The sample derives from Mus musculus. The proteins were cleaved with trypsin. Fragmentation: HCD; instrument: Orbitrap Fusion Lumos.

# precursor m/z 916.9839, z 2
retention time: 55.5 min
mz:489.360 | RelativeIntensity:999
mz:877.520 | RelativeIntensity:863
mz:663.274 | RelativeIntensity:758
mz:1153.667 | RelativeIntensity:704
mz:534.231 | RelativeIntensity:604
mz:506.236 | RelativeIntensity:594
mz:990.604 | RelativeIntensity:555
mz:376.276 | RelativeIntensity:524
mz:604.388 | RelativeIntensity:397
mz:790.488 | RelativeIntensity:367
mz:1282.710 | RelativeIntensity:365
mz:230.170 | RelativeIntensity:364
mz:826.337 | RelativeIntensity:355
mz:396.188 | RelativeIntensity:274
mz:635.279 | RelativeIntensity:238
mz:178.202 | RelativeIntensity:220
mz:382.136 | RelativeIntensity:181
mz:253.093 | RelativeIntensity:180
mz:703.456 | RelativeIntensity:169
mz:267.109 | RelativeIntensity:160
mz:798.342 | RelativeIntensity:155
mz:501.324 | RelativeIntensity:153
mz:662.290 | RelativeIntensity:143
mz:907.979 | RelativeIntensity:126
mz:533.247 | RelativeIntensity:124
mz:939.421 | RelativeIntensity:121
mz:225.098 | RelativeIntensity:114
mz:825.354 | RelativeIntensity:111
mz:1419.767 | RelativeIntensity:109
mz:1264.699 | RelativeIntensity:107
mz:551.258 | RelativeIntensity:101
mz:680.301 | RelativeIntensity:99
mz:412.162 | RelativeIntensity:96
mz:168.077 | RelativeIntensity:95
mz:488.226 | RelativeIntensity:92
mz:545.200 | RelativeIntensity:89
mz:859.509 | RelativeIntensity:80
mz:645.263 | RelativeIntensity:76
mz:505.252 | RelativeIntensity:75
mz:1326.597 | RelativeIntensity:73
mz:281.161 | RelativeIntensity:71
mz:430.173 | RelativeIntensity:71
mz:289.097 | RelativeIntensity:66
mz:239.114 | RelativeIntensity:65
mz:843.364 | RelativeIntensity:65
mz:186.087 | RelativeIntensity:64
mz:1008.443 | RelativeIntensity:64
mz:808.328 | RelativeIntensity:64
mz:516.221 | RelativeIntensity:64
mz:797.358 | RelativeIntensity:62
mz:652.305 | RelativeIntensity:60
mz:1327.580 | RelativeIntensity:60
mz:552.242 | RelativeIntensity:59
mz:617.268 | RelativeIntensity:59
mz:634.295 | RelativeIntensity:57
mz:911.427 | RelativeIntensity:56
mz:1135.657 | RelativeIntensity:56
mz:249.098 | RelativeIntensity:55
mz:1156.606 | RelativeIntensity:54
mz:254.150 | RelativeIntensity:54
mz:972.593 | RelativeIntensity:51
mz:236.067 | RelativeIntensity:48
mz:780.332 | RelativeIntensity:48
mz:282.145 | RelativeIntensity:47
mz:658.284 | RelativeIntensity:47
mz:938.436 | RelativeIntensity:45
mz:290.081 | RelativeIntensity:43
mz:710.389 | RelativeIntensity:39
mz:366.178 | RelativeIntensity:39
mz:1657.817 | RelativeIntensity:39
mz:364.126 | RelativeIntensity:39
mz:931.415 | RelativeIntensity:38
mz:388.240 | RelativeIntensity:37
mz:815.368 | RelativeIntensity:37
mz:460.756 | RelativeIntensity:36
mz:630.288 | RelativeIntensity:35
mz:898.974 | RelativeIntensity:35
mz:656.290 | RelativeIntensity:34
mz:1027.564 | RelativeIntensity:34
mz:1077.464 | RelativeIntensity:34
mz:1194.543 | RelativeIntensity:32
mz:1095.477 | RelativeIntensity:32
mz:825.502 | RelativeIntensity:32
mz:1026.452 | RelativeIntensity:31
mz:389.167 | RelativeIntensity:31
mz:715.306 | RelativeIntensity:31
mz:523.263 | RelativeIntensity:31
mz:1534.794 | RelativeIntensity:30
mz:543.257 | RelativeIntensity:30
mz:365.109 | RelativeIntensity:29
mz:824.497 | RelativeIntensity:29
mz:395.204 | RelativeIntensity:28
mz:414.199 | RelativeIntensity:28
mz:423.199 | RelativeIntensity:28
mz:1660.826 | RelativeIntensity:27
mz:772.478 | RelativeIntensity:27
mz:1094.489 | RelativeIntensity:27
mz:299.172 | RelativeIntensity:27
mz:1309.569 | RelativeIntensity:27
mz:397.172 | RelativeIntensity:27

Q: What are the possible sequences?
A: QGIDHEYLSSVDLK(tmt)
P(correct): 99%

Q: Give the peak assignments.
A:
y(2)	489.360
y(6)	877.520
b(6)-NH3	663.274
y(8)	1153.667
b(5)-NH3	534.231
y(7)	990.604
y(1)	376.276
y(3)	604.388
y(5)	790.488
y(9)	1282.710
whole tag	230.170
b(7)-NH3	826.337
b(4)-H2O	396.188
int DHE	382.136
int DH	253.093
y(4)	703.456
int HE	267.109
b(6)-H2O	662.290
precursor-H2O^2	907.979
b(5)-H2O	533.247
b(8)-NH3	939.421
int DH-CO	225.098
b(7)-H2O	825.354
y(10)	1419.767
y(9)-H2O	1264.699
b(5)	551.258
b(6)	680.301
int HEY-H2O	412.162
b(2)-H2O	168.077
int DHEY	545.200
y(6)-H2O	859.509
b(12)-H2O	1326.597
b(3)-H2O	281.161
int HEY	430.173
int HE-CO	239.114
b(7)	843.364
b(2)	186.087
a(6)	652.305
b(12)-NH3	1327.580
y(8)-H2O	1135.657
int HE-H2O	249.098
y(7)-H2O	972.593
b(3)-NH3	282.145
b(8)-H2O	938.436
y(10)^2	710.389
int IDH	366.178
int DHE-H2O	364.126
a(7)	815.368
b(9)-NH3	1026.452
int SSVD	389.167
a(5)	523.263
y(11)	1534.794
int HEYL	543.257
b(4)	414.199
int GIDH	423.199
y(5)-H2O	772.478
b(3)	299.172
b(4)-NH3	397.172

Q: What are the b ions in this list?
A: b2, b3, b4, b5, b6 and b7.

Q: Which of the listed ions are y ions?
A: y1, y2, y3, y4, y5, y6, y7, y8, y9, y10 and y11.

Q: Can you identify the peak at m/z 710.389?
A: Peak at m/z 710.389, assigned y(10)^2: the last 10 residues (HEYLSSVDLK), charge 2+.

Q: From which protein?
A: Peroxisomal sarcosine oxidase (Pipox, Q9D826), residues 113 to 126.